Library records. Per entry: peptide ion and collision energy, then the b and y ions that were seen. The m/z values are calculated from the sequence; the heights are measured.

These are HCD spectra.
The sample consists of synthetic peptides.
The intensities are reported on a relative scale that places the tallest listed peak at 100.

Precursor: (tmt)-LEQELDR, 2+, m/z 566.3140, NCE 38
[175.119, 100] [y1],
[290.146, 4] [y2],
[343.254, 17] [b1],
[403.230, 17] [y3],
[472.297, 21] [b2],
[532.273, 2] [y4],
[600.355, 18] [b3],
[660.331, 9] [y5],
[729.398, 30] [b4],
[789.374, 9] [y6],
[842.482, 7] [b5],
[957.509, 26] [b6]

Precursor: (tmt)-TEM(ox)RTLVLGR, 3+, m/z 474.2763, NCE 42
[175.119, 92] [y1],
[232.140, 37] [y2],
[331.218, 46] [b1],
[345.224, 79] [y3],
[382.202, 3] [b4++],
[407.767, 29] [y7++],
[444.293, 100] [y4],
[460.260, 92] [b2],
[481.284, 5] [y8++],
[489.268, 8] [b6++],
[538.802, 4] [b7++],
[557.377, 75] [y5],
[658.425, 55] [y6]

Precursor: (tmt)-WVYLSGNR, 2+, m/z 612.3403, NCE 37
[175.119, 100] [y1],
[346.183, 12] [y3],
[416.250, 78] [b1],
[433.215, 22] [y4],
[515.318, 82] [b2],
[546.299, 14] [y5],
[678.381, 63] [b3],
[709.363, 38] [y6],
[791.465, 34] [b4],
[808.431, 54] [y7],
[878.497, 10] [b5]

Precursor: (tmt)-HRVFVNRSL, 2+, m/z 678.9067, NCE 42
[110.071, 23] [H immonium],
[219.134, 31] [y2],
[367.229, 100] [b1],
[375.235, 31] [y3],
[385.237, 31] [b4++],
[489.278, 23] [y4],
[491.793, 85] [b6++],
[523.330, 62] [b2],
[569.843, 85] [b7++],
[588.346, 31] [y5],
[613.359, 85] [b8++],
[735.415, 77] [y6],
[769.467, 38] [b4],
[834.483, 100] [y7],
[868.535, 38] [b5],
[982.578, 92] [b6]

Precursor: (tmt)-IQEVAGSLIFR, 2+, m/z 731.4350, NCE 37
[175.119, 80] [y1],
[322.187, 16] [y2],
[343.254, 80] [b1],
[435.271, 8] [y3],
[471.313, 39] [b2],
[548.355, 6] [y4],
[600.355, 61] [b3],
[635.388, 6] [y5],
[692.409, 21] [y6],
[699.424, 46] [b4],
[763.446, 39] [y7],
[770.461, 28] [b5],
[827.482, 22] [b6],
[862.515, 49] [y8],
[914.514, 62] [b7],
[991.557, 40] [y9],
[1027.599, 51] [b8],
[1119.616, 100] [y10],
[1140.683, 28] [b9]

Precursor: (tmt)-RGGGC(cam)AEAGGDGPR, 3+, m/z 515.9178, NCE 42
[175.119, 19] [y1],
[193.639, 2] [b1++],
[272.172, 8] [y2],
[279.172, 13] [b4++],
[329.193, 100] [y3],
[359.187, 19] [b5++],
[394.705, 10] [b6++],
[444.220, 3] [y4],
[459.227, 41] [b7++],
[494.745, 13] [b8++],
[501.242, 7] [y5],
[523.256, 15] [b9++],
[551.767, 5] [b10++],
[557.336, 6] [b4],
[558.263, 23] [y6],
[609.280, 30] [b11++],
[629.300, 30] [y7],
[637.791, 9] [b12++],
[686.317, 5] [b13++],
[717.366, 4] [b5],
[758.343, 10] [y8],
[829.380, 3] [y9],
[917.446, 6] [b7]